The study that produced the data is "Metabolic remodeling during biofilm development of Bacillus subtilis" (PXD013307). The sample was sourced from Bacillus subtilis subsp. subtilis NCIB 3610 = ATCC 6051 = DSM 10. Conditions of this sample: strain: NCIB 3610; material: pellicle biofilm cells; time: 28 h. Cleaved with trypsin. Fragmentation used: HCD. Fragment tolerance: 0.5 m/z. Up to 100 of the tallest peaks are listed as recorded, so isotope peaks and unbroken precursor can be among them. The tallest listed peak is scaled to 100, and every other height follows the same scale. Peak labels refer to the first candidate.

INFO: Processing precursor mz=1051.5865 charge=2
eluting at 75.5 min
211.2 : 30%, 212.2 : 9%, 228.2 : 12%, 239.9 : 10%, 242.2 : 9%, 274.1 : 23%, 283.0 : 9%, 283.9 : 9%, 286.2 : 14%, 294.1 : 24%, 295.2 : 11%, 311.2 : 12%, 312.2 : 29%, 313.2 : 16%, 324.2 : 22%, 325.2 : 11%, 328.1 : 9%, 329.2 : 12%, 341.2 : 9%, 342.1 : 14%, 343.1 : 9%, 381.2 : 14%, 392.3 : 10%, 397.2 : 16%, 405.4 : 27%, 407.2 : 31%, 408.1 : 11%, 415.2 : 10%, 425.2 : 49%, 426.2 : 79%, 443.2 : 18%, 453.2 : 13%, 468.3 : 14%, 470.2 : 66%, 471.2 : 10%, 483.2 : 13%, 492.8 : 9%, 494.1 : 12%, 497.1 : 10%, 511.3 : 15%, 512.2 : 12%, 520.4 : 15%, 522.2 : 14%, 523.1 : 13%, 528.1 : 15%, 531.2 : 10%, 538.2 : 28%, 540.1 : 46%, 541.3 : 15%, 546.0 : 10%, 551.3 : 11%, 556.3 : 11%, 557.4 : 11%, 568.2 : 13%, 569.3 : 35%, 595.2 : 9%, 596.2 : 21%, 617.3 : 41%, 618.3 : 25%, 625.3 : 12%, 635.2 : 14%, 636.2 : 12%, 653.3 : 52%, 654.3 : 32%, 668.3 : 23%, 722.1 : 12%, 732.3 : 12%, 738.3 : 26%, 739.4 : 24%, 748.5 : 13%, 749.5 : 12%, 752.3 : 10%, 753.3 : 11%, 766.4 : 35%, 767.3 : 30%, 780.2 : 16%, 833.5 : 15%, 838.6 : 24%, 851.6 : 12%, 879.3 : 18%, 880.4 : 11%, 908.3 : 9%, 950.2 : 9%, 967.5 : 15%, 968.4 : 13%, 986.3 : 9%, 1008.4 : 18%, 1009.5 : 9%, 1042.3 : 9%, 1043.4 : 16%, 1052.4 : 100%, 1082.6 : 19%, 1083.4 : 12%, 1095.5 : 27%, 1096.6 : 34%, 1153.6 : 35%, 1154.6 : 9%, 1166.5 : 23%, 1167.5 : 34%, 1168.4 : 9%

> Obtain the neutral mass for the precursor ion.
Neutral mass = 2 × (m/z − 1.00728) = 2101.158 Da.

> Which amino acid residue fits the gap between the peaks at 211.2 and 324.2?
Peak-to-peak difference 113.0; matches leucine or isoleucine (L/I), residue mass 113.1.

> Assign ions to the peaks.
274.1 -> y2 +VR, 405.4 -> y3 +M, 617.3 -> y5 +LV, 732.3 -> y6 +D, 1008.4 -> y8 +EF, 1095.5 -> y9 +S, 1166.5 -> y10 +A, 211.2 -> b2 +LP, 324.2 -> b3 +L, 425.2 -> b4 +T, 538.2 -> b5 +L, 653.3 -> b6 +D, 766.4 -> b7 +L, 407.2 -> b4-H2O, 520.4 -> b5-H2O, 635.2 -> b6-H2O, 748.5 -> b7-H2O, 397.2 -> a4, 625.3 -> a6, 851.6 -> a8, 879.3 -> y7 or b8, 408.1 -> b4-H2O M+1, 1009.5 -> y8 M+1

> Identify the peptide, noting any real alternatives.
LPLTLDLLGASEFDLVMVR
Confidence: confident

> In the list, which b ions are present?
b2, b3, b4, b5, b6 and b7.